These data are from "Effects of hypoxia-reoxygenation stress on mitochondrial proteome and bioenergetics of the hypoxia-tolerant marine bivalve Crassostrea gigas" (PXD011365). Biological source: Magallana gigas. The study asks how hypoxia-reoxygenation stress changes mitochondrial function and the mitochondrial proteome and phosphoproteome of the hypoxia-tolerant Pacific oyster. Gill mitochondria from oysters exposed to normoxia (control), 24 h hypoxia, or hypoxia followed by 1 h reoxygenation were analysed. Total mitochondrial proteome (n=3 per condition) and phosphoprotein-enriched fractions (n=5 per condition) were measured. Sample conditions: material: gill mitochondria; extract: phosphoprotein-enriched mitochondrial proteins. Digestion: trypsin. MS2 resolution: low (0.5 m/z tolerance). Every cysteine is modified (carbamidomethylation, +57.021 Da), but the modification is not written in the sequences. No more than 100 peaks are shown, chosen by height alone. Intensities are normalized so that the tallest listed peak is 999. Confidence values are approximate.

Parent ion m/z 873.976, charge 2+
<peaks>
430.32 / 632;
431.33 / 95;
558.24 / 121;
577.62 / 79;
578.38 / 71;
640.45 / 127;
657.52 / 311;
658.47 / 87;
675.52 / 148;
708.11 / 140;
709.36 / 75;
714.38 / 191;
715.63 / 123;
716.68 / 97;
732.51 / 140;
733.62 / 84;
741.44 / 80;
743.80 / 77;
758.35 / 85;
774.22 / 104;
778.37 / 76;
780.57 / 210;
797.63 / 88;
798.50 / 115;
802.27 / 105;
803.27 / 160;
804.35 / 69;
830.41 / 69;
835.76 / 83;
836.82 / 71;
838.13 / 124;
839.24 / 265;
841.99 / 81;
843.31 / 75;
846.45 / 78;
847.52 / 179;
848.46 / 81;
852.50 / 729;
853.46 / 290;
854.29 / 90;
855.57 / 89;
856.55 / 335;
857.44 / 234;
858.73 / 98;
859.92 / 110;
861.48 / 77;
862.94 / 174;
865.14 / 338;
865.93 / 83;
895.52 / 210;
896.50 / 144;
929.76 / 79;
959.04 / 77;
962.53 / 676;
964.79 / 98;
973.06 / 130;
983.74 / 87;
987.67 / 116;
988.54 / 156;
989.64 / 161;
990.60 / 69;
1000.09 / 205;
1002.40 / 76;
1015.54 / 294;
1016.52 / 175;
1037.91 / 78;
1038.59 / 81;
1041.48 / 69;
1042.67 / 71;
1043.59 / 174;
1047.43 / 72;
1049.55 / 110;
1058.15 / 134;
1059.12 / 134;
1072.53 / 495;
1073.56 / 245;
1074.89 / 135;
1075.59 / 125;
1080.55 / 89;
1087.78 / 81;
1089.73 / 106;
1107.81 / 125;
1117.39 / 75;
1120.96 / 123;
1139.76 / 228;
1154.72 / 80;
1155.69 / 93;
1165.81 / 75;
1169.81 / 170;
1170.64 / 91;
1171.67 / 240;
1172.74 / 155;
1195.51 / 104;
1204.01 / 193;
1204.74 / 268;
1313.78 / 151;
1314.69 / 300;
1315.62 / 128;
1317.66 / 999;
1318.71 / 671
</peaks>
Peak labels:
430.32  y3 +PWK
640.45  y5 +PI
852.50  y7 +PD
1015.54  y8 +Y
1072.53  y9 +G
1171.67  y10 +V
675.52  b6
732.51  b7 +G
895.52  b8 +Y
1204.74  b11 +PDP
1317.66  b12 +I
1154.72  y10-NH3
657.52  b6-H2O
865.14  parent-H2O^2
431.33  y3 isotope
658.47  b6-H2O isotope
733.62  b7 isotope
853.46  y7 isotope
896.50  b8 isotope
1016.52  y8 isotope
1073.56  y9 isotope
1172.74  y10 isotope
1318.71  b12 isotope
Possible peptides:
* TVVYLVGYPDPIPWK	firm, 99%
Mods: none
Elemental formula: C87H127N17O21
Observed mass: 1745.937 Da